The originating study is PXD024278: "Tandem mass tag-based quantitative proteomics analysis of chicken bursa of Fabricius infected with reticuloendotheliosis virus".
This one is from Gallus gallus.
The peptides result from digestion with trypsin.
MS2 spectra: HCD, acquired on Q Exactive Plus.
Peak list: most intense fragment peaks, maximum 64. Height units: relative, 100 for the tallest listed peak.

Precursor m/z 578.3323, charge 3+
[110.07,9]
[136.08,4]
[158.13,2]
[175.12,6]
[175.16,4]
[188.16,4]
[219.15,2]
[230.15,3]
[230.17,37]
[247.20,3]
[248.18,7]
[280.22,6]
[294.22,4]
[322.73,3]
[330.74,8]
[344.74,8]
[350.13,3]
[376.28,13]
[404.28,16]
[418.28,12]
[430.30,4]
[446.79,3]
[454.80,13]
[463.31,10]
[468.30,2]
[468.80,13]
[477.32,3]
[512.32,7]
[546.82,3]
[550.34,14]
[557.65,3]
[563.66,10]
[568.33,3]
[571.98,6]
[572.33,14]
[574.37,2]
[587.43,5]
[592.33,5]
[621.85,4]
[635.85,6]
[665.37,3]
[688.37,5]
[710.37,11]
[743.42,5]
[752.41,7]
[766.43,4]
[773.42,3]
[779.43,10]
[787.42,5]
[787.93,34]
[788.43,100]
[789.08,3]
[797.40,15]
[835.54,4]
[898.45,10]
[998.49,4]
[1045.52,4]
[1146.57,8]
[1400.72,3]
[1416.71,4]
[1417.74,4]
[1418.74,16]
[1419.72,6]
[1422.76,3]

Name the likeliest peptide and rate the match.
#1 (+229.16)-K(+229.16)TFTSC(+57.02)SSK(+229.16)	0.99

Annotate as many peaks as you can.
| m/z | ion |
|---|---|
| 230.17 | whole tag |
| 294.22 | b1++ |
| 344.74 | b2++ |
| 376.28 | y1+ |
| 418.28 | b3++ |
| 463.31 | y2+ |
| 468.80 | b4++ |
| 512.32 | b5++ |
| 550.34 | y3+ |
| 572.33 | p-H2O+++ |
| 587.43 | b1+ |
| 592.33 | b6++ |
| 635.85 | b7++ |
| 710.37 | y4+ |
| 797.40 | y5+ |
| 835.54 | b3+ |
| 898.45 | y6+ |
| 1045.52 | y7+ |
| 1146.57 | y8+ |

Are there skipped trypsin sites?
1 found, after K1.

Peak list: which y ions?
y1, y2, y3, y4, y5, y6, y7 and y8.

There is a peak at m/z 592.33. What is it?
For m/z 592.33, the assignment is b6++: the first 6 residues (KTFTSC), charge 2+.